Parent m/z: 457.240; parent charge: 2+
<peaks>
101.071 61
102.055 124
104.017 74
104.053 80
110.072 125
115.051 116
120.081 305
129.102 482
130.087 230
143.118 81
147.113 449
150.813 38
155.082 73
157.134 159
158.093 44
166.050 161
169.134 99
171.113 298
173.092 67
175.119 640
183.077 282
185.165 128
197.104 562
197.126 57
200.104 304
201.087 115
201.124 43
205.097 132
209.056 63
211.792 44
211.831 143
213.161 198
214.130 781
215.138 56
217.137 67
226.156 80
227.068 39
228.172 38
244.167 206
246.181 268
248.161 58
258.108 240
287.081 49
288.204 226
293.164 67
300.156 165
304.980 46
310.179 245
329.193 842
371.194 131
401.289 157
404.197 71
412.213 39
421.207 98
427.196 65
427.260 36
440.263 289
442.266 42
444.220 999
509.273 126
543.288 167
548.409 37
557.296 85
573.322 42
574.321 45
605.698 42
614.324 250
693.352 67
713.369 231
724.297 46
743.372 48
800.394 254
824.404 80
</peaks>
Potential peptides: {"LGEAVPGDR": "secure"}
Chemical formula: C38H64N12O14 | Calculated mass: 912.4665 Da | Backbone bonds with an ion: 6 of 8 | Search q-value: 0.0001 | Source protein: Uncharacterized protein YcsD (ycsD, P42961) | Position in protein: 83-91 | Taxon: Bacillus subtilis
What each peak is: imm(E) (102.055), a2 (143.118), y1-NH3 (158.093), b2 (171.113), y1 (175.119), int GEA (258.108), b3 (300.156), b4 (371.194), y4-NH3 (427.196), y4 (444.220), y5 (543.288), y6 (614.324), y7 (743.372), y8 (800.394)

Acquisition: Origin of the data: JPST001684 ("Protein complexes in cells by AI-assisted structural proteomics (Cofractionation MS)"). Species of origin: Bacillus subtilis subsp. subtilis str. 168. The sample: strain: 168. The protein sample was treated with trypsin for digestion. Spectrometer: Q Exactive.